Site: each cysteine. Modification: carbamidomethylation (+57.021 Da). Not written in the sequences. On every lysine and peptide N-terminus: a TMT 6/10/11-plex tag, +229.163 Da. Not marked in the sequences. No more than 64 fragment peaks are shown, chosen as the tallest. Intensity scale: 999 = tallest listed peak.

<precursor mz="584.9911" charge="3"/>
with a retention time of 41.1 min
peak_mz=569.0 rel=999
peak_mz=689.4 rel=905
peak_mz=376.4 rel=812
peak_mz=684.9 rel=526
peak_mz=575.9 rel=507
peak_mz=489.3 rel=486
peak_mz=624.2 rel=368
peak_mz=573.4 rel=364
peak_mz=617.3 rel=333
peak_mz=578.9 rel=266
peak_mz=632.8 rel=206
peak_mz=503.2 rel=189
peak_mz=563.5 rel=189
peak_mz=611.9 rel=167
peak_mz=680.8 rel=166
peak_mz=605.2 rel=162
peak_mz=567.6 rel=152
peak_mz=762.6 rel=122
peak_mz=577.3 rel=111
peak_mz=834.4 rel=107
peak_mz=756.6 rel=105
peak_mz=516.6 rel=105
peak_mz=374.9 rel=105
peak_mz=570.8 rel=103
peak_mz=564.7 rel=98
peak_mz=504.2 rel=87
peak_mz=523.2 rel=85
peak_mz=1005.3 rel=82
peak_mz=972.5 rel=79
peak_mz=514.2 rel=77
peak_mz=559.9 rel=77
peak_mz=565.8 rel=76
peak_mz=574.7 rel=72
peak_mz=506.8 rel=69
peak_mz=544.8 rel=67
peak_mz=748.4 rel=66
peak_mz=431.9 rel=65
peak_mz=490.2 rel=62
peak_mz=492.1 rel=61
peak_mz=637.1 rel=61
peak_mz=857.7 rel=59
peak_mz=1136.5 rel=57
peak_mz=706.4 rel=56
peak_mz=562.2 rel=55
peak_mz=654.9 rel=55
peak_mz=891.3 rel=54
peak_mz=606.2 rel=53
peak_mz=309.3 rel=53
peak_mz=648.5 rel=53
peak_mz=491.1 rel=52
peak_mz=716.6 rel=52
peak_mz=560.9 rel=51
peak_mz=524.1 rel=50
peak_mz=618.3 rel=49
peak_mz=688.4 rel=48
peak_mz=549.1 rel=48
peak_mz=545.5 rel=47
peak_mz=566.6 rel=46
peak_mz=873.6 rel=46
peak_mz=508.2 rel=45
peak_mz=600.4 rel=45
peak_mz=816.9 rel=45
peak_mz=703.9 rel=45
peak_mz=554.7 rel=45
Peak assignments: y1 +K = 376.4, y2 +L = 489.3, y3 +Q = 617.3, y3++ = 309.3, y4 +M = 748.4, y4++ = 374.9, y5++ +N = 431.9, y8++ +TQG = 574.7, b3 +MMI = 605.2, b4 +T = 706.4, b5 +Q = 834.4, b7 +GN = 1005.3, b7++ = 503.2, b8 +M = 1136.5, b8++ = 569.0, b9++ +Q = 632.8, b10++ +L = 689.4, y3-NH3 = 600.4, a3 = 577.3, parent-H2O+++ = 578.9, y2 isotope = 490.2, b3 isotope = 606.2, y3 isotope = 618.3
Rank 1: MMITQGNMQLK (0.99)
Modifications: only the fixed ones
Formula: C69[13C]8H135N17[15N]2O20S3
Error: +0.7 ppm
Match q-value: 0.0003
Measured neutral mass: 1751.951 Da
Residues whose order the peaks leave open: M1-I3

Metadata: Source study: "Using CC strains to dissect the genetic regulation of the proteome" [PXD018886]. The biological material was derived from Mus musculus. Experimental condition: material: liver; strain: Collaborative Cross inbred strains (mixed); mixed: 10 Collaborative Cross mice of both sexes plus pooled reference channel. The protease used was trypsin. The spectra come from Orbitrap Fusion Lumos, and fragmentation was by CID. Fragment tolerance: 0.5 m/z.